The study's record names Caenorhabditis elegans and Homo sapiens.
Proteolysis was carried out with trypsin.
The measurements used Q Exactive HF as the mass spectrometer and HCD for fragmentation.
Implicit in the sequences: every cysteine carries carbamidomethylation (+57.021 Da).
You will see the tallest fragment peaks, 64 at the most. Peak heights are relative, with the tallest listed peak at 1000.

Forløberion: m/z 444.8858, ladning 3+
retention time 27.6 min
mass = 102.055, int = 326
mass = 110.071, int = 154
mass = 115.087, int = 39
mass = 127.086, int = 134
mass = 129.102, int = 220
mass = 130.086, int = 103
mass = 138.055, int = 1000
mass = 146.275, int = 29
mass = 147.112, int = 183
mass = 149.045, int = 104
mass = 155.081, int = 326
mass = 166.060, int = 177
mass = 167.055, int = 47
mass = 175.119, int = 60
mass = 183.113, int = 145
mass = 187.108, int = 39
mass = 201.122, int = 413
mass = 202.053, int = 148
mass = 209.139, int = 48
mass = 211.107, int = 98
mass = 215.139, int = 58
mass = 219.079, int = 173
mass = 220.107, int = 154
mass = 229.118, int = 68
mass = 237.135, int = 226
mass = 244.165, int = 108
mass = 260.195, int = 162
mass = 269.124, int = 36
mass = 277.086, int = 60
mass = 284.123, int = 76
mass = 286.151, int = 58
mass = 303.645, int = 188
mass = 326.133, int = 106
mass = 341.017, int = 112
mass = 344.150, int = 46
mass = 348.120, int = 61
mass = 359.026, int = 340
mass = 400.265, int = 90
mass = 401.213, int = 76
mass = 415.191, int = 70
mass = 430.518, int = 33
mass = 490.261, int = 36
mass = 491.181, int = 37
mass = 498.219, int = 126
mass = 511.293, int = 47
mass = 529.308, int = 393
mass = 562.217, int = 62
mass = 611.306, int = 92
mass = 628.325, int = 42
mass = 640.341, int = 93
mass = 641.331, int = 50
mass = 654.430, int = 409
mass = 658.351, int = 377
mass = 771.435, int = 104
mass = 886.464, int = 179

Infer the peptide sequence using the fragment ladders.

The uncharged mass of the precursor at m/z 444.8858 (3+) is 1331.636 Da.

y series, C-terminal residue first, counted from water plus a proton (19.018):
y1 147.112: +128.094 = K
y2 244.165: +97.053 = P
y3 400.265: +156.100 = R
y4 529.308: +129.043 = E
y5 658.351: +129.043 = E
y6 771.435: +113.084 = L/I
y7 886.464: +115.029 = D
Remaining mass between the last y ion and MH+: 446.18 = unidentified residues

Beginning at a proton (1.007), read the b ions from the N-terminus:
b2 219.079: +218.072 = a gap (could be A + M(+15.99), or M + S, in either order)
b3 348.120: +129.041 = E
b5 562.217: +214.097 = a gap (could be D + V, in either order)

b 348.120 plus y 886.464 differs from the neutral mass plus two protons by 99.07 = V

Sequence with mass gaps: {218.072}EVDLEERPK. Each L may be isoleucine.

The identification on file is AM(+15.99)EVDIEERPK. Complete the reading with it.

- AM(+15.99): calculated 218.073, observed 218.072
Its calculated mass is 1331.639 Da, and the precursor gives 1331.636.

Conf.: confident, 99%
Fragment matches: 102.055: Imm-E, 129.102: y1-H2O, 130.086: y1-NH3, 147.112: y1, 155.081: b2-CH4SO, 219.079: b2, 244.165: y2, 284.123: b3-CH4SO, 348.120: b3, 400.265: y3, 415.191: int EER, 491.181: int M(+15.99)EVD, 498.219: b5-CH4SO, 511.293: y4-H2O, 529.308: y4, 562.217: b5, 611.306: b6-CH4SO, 640.341: y5-H2O, 658.351: y5, 771.435: y6, 886.464: y7